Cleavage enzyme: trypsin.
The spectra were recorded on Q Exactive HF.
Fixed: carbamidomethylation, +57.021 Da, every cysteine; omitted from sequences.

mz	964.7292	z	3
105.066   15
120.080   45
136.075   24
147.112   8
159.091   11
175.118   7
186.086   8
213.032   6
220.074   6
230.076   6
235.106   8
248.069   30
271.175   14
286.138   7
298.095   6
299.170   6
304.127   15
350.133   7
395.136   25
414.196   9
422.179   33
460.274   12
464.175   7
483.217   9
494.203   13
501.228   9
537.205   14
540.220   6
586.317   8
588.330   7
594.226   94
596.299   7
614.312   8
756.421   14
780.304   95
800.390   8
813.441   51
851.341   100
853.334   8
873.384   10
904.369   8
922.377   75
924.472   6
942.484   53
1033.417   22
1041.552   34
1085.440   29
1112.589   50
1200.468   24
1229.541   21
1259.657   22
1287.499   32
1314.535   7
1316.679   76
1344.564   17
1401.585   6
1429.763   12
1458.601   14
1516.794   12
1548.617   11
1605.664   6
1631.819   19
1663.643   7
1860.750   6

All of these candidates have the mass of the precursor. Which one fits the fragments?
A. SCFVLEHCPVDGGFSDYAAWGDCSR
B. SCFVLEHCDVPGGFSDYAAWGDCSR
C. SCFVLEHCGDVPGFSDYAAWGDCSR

A: SCFVLEHCPVDGGFSDYAAWGDCSR. The b and y ion matches total 23 for A, 21 for B and 19 for C.

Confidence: 0.99
Marked peaks: 175.118 -> y1, 422.179 -> y3, 537.205 -> y4, 594.226 -> y5, 780.304 -> y6, 851.341 -> y7, 922.377 -> y8, 1085.440 -> y9, 1200.468 -> y10, 1287.499 -> y11, 1548.617 -> y14, 1663.643 -> y15, 248.069 -> b2, 395.136 -> b3, 494.203 -> b4, 873.384 -> b7, 1033.417 -> b8, 1229.541 -> b10, 1344.564 -> b11, 1401.585 -> b12, 1458.601 -> b13, 1605.664 -> b14, 904.369 -> b16²⁺, 1314.535 -> y23-NH3²⁺, 220.074 -> a2, 230.076 -> int. DGG, 235.106 -> int. FS, 298.095 -> int. HC, 350.133 -> int. FSD, 540.220 -> int. LEHC, 120.080 -> imm. F, 136.075 -> imm. Y, 159.091 -> imm. W
Likely also present: GAGIDSLGFAVEGPAQAEIK [z=2] - 147.112 -> y1, 186.086 -> b3, 299.170 -> b4, 414.196 -> b5, 460.274 -> y4, 501.228 -> b6, 588.330 -> y5, 614.312 -> b7, 756.421 -> y7, 813.441 -> y8, 942.484 -> y9, 1041.552 -> y10, 1112.589 -> y11, 1259.657 -> y12, 1316.679 -> y13, 1429.763 -> y14, 1516.794 -> y15, 1631.819 -> y16